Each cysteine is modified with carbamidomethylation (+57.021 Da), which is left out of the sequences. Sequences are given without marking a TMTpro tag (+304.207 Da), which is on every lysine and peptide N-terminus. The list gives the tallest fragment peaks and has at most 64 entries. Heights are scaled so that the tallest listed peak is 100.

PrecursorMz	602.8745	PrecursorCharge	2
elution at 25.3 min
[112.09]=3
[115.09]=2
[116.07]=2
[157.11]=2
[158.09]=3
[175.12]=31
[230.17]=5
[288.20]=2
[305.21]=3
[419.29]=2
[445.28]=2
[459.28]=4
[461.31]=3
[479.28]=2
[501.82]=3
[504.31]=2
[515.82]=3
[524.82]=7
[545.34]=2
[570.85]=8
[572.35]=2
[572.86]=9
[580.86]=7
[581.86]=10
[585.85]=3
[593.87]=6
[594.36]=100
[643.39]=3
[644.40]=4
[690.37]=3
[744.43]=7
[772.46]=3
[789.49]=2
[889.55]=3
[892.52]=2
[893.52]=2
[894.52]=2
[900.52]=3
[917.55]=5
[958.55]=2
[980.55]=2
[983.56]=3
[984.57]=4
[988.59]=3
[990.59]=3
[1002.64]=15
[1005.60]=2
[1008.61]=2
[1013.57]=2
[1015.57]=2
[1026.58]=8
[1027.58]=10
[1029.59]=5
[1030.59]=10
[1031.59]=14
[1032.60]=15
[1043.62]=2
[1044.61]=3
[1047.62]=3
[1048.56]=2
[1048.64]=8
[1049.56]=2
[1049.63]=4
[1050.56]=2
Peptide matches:
- RTVQQLR (prob. 95%)
Mods: only the fixed ones
Theoretical neutral mass: 1203.7372 Da
Share of listed intensity explained: 49%
Backbone bonds with an ion: 5 of 6
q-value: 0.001
Measured neutral mass: 1203.734 Da
Peak labels: 112.09 [imm. R-17], 157.11 [y1-18], 158.09 [y1-17], 175.12 [y1], 288.20 [y2], 305.21 [intact tag], 459.28 [b5(2+)], 461.31 [b1], 515.82 [b6(2+)], 545.34 [b2-17], 593.87 [precursor-18(2+)], 594.36 [precursor-17(2+)], 643.39 [y5], 644.40 [b3-17], 744.43 [y6], 772.46 [b4-17], 789.49 [b4], 889.55 [a5], 900.52 [b5-17], 917.55 [b5]

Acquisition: The sample is from Homo sapiens. Digestion was done with trypsin. Fragment spectra were generated by HCD and measured on Orbitrap Exploris 480.